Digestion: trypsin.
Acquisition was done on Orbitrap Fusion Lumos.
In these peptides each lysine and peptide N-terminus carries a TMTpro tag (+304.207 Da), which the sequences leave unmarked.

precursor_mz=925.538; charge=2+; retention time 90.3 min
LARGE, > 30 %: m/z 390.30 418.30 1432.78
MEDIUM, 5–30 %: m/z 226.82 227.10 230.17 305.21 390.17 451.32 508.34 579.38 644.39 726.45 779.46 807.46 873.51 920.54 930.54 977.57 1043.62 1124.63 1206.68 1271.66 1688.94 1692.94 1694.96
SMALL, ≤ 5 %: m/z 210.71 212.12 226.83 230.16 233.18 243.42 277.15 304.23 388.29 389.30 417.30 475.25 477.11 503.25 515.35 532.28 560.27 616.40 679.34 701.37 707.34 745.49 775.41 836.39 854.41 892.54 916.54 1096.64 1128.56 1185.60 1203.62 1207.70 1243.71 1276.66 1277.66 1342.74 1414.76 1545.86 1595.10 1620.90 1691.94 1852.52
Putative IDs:
1. LPEYLGFFAGK, 99%
Modifications: only the fixed ones
Molecular formula: C78[13C]14H138N14[15N]4O21
Intensity explained: 76%
Bonds covered: 10 of 10
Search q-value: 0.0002
Neutral mass: 1849.061 Da
Labelled peaks: 451.32 y1, 508.34 y2, 579.38 y3, 726.45 y4, 873.51 y5, 930.54 y6, 1043.62 y7, 1206.68 y8, 1432.78 y10, 418.30 b1, 515.35 b2, 644.39 b3, 807.46 b4, 920.54 b5, 977.57 b6, 1124.63 b7, 1342.74 b9, 1414.76 y10-H2O, 390.30 a1, 616.40 a3, 779.46 a4, 892.54 a5, 1096.64 a7, 916.54 precursor-H2O^2+, 227.10 int PE, 277.15 int YL, 390.17 int PEY, 503.25 int PEYL, 560.27 int PEYLG, 707.34 int PEYLGF, 305.21 tag ion